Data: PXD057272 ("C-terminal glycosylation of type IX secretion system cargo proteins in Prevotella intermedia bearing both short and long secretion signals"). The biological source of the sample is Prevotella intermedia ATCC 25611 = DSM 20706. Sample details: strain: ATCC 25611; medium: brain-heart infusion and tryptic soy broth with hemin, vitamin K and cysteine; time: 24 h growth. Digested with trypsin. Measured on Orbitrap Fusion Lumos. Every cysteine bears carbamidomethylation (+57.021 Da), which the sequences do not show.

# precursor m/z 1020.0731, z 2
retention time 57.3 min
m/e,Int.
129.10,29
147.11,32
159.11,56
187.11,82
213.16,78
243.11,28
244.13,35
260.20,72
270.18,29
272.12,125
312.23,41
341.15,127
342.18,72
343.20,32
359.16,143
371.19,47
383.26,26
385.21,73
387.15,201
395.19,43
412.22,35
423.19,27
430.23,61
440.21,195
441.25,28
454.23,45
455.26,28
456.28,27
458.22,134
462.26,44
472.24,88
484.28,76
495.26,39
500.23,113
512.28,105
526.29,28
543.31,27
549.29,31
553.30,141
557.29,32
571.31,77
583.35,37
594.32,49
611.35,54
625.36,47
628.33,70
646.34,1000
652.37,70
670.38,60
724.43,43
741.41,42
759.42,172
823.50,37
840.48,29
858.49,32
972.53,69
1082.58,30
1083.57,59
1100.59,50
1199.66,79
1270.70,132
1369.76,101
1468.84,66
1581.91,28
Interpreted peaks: 147.11: y1 +K | 260.20: y2 +I | 462.26: y4 +SD | 549.29: y5 +S | 646.34: y6 +P | 759.42: y7 +I | 858.49: y8 +V | 972.53: y9 +N | 1100.59: y10 +Q | 1199.66: y11 +V | 1270.70: y12 +A | 1369.76: y13 +V | 1468.84: y14 +V | 1581.91: y15 +I | 187.11: b2 +SV | 244.13: b3 +G | 359.16: b4 +D | 458.22: b5 +V | 571.31: b6 +I | 670.38: b7 +V | 840.48: b9 +VA | 129.10: y1-H2O | 628.33: y6-H2O | 741.41: y7-H2O | 1082.58: y10-H2O | 1083.57: y10-NH3 | 341.15: b4-H2O | 440.21: b5-H2O | 553.30: b6-H2O | 652.37: b7-H2O | 159.11: a2 | 430.23: a5 | 543.31: a6 | 213.16: VI internal | 243.11: QN internal | 270.18: VVA internal | 272.12: VGD internal | 312.23: VIV internal | 342.18: VQN internal | 371.19: VGDV internal | 383.26: IVVA internal | 385.21: GDVI internal | 387.15: PSSD internal | 441.25: VQNV internal | 455.26: QNVI internal | 500.23: PSSDI internal
Best hit: SVGDVIVVAVQNVIPSSDIK, probability 0.99
Mods: none; Elemental formula: C90H155N23O30; Calculated mass: 2038.1310 Da; Precursor error: +0.3 ppm; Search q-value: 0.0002; Species: Prevotella intermedia; Peptide ends: one end was not made by the enzyme